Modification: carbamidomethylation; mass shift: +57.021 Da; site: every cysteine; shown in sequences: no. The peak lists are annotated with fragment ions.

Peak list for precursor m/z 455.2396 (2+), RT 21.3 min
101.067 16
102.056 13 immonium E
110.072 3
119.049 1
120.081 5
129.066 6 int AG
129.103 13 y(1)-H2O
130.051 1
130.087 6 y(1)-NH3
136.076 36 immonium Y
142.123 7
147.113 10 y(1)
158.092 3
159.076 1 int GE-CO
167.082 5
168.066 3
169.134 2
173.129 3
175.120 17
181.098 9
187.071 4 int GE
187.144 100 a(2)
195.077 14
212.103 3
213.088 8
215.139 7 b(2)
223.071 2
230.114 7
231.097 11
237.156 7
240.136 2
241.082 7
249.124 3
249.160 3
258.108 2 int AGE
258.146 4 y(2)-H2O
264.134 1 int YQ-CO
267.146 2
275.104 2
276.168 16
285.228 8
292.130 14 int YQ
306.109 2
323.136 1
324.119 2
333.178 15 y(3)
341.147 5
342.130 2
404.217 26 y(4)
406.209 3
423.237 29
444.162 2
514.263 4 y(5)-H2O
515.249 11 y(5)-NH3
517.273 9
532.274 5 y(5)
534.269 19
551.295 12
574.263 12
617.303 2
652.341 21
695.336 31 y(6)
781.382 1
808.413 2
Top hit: TLYQAGEK
Estimated confidence: very high
Runners-up: nothing close
Modifications: none; Intensity explained: 51%; Bonds covered: 5 of 7; Source protein: DNA-directed RNA polymerase subunit beta (rpoB, A0AA87NM94); Location: 254-261; Neutral mass: 908.465 Da
Probably mixed in: EETQFTR [z=2] - 175.120 -> y(1), 276.168 -> y(2), 423.237 -> y(3), 551.295 -> y(4), 652.341 -> y(5), 781.382 -> y(6)

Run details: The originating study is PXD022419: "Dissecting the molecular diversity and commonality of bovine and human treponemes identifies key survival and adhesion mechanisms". Experimental condition: material: cell pellet. The enzyme used for digestion was trypsin. Instrument = Q Exactive.